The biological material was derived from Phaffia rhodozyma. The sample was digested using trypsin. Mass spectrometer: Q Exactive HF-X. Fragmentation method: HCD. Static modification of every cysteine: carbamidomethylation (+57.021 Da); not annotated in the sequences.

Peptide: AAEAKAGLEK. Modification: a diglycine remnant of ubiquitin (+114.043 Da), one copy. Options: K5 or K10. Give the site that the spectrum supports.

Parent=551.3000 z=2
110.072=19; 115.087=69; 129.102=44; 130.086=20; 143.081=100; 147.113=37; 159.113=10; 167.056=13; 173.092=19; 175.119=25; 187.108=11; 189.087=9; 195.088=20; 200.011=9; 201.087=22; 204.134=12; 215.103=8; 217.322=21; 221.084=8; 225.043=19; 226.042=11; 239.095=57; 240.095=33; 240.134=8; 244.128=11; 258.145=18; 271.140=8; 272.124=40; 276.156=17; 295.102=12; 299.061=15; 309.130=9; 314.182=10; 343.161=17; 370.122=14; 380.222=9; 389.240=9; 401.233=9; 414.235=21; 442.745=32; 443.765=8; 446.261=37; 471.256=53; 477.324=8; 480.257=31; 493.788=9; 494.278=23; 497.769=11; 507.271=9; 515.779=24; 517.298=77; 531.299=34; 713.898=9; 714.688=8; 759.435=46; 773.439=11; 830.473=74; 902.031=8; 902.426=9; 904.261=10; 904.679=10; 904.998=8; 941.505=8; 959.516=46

Site = K5; peptide = AAEAK[GG]AGLEK. y1 at 147.113, y4 at 446.261 and y5 at 517.298 can be explained by K5 but not by K10.

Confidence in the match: 0.99
Fragment assignments:
115.087: a2
129.102: y1-H2O
130.086: y1-NH3
143.081: b2
147.113: y1
173.092: int. AE-CO
201.087: int. AE
244.128: a3
258.145: y2-H2O
272.124: b3
276.156: y2
314.182: int. AK[GG]
343.161: b4
380.222: y6²⁺
389.240: y3
446.261: y4
471.256: y8-H2O²⁺
480.257: y8²⁺
507.271: y9-NH3²⁺
515.779: y9²⁺
517.298: y5
759.435: y6
830.473: y7
941.505: y8-H2O
959.516: y8